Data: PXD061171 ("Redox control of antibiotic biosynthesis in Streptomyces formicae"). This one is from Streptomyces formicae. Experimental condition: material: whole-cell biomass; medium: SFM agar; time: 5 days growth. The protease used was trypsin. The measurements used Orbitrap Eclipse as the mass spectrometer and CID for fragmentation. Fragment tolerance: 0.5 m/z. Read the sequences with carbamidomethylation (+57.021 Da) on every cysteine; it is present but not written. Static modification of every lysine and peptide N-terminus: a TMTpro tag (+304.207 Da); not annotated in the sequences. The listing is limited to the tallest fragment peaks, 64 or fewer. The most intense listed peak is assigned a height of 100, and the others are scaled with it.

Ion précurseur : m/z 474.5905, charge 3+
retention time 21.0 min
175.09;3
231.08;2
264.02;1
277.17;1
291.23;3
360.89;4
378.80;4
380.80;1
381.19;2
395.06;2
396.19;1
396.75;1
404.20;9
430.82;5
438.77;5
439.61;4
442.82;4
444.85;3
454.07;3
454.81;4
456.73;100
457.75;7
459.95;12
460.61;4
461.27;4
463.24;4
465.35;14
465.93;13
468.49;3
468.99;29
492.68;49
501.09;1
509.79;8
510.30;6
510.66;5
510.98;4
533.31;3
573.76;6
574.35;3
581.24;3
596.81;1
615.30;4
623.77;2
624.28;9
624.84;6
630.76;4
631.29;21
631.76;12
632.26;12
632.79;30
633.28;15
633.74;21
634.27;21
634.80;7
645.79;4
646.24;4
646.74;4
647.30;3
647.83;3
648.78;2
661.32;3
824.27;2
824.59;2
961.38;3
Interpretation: RHYQEQTR
Assignment confidence: probable
Formula: C54[13C]7H97N19[15N]2O18
Theoretical neutral mass: 1420.7496 Da
Mass error: +0.0 ppm
Intensity explained: 14%
Backbone bonds with an ion: 6 of 7
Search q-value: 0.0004
Source protein: Lipoprotein (KY5_4663c, A0A291QDA6)
Taxon: Streptomyces formicae
Residues whose order the peaks leave open: H2-Y3
Peaks accounted for:
m/z 175.09: y1 +R
m/z 404.20: y3 +QT
m/z 533.31: y4 +E
m/z 661.32: y5 +Q
m/z 961.38: y7 +HY
m/z 461.27: b1 +R
m/z 509.79: b5++
m/z 573.76: b6++ +Q
m/z 624.28: b7++ +T
m/z 468.99: p-H2O+++